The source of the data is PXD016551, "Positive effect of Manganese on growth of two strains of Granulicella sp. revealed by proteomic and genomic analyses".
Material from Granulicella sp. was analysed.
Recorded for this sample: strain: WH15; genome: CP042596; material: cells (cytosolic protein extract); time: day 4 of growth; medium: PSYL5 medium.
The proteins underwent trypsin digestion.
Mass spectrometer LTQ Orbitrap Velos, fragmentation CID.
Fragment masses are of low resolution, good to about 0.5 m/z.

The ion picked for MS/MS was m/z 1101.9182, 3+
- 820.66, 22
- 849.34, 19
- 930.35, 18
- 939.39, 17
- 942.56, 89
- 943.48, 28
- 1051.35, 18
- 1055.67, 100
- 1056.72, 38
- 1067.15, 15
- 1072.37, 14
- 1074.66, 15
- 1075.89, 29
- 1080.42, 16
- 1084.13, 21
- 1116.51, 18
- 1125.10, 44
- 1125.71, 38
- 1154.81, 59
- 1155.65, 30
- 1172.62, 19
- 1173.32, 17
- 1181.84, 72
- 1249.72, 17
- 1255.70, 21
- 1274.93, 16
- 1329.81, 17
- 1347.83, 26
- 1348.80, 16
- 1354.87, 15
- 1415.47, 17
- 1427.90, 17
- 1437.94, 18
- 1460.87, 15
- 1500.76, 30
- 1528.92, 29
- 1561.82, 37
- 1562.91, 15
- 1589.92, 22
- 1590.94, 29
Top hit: LGQITDYDKLSIEIWTN[Deamidated]GTVLPADALGLSAK, moderate
Measured neutral mass: 3302.733 Da
Peaks accounted for:
- 820.66, 22 [none]
- 849.34, 19 [none]
- 930.35, 18 [none]
- 939.39, 17 [b16++]
- 942.56, 89 [y10+]
- 943.48, 28 [y10+ isotope]
- 1051.35, 18 [none]
- 1055.67, 100 [y11+]
- 1056.72, 38 [y11+ isotope]
- 1067.15, 15 [none]
- 1072.37, 14 [none]
- 1074.66, 15 [none]
- 1075.89, 29 [b19++]
- 1080.42, 16 [none]
- 1084.13, 21 [none]
- 1116.51, 18 [none]
- 1125.10, 44 [b20++]
- 1125.71, 38 [none]
- 1154.81, 59 [y12+]
- 1155.65, 30 [y12+ isotope]
- 1172.62, 19 [none]
- 1173.32, 17 [none]
- 1181.84, 72 [b21++]
- 1249.72, 17 [none]
- 1255.70, 21 [y13+]
- 1274.93, 16 [none]
- 1329.81, 17 [b12-H2O+ or y25-H2O++]
- 1347.83, 26 [b12+]
- 1348.80, 16 [b12+ isotope]
- 1354.87, 15 [none]
- 1415.47, 17 [b26++]
- 1427.90, 17 [y15+]
- 1437.94, 18 [y27-H2O++]
- 1460.87, 15 [none]
- 1500.76, 30 [b28++]
- 1528.92, 29 [y16+]
- 1561.82, 37 [none]
- 1562.91, 15 [none]
- 1589.92, 22 [b14+]
- 1590.94, 29 [none]